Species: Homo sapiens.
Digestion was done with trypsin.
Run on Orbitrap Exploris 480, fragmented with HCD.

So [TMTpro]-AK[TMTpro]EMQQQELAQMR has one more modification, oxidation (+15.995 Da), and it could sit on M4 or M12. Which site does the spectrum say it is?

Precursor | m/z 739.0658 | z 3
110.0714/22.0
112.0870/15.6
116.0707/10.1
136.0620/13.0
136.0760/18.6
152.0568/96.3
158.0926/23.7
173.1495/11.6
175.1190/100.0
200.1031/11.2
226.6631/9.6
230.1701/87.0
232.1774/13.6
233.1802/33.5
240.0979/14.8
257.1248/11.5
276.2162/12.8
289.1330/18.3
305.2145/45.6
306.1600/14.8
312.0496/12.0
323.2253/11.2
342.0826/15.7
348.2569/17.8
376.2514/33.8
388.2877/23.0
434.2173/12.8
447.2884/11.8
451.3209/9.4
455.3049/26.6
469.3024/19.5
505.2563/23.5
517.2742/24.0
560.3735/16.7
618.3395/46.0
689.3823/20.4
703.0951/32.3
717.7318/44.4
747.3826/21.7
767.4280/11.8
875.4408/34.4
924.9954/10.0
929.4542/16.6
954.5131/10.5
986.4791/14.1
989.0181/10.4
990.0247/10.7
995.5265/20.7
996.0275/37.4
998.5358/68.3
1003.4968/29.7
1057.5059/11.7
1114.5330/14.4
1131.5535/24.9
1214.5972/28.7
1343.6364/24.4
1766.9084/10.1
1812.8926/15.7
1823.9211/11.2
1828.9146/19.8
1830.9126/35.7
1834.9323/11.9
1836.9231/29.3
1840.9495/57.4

The modification is located at M4, i.e. [TMTpro]-AK[TMTpro]EM[Oxidation]QQQELAQMR. Evidence: y5 at 618.3395, y7 at 875.4408 and y8 at 1003.4968. Fits M4. Does not fit M12.

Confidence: 99%
Assignments:
- 175.1190: y1
- 306.1600: y2
- 434.2173: y3
- 505.2563: y4
- 618.3395: y5
- 747.3826: y6
- 875.4408: y7
- 1003.4968: y8
- 1131.5535: y9
- 376.2514: b1
- 469.3024: b3++
- 158.0926: y1-NH3
- 289.1330: y2-NH3
- 986.4791: y8-NH3
- 1114.5330: y9-NH3
- 1214.5972: y10-CH4SO
- 1343.6364: y11-CH4SO
- 348.2569: a1
- 717.7318: prec-CH4SO+++
- 112.0870: imm. R-NH3
- 305.2145: cleaved tag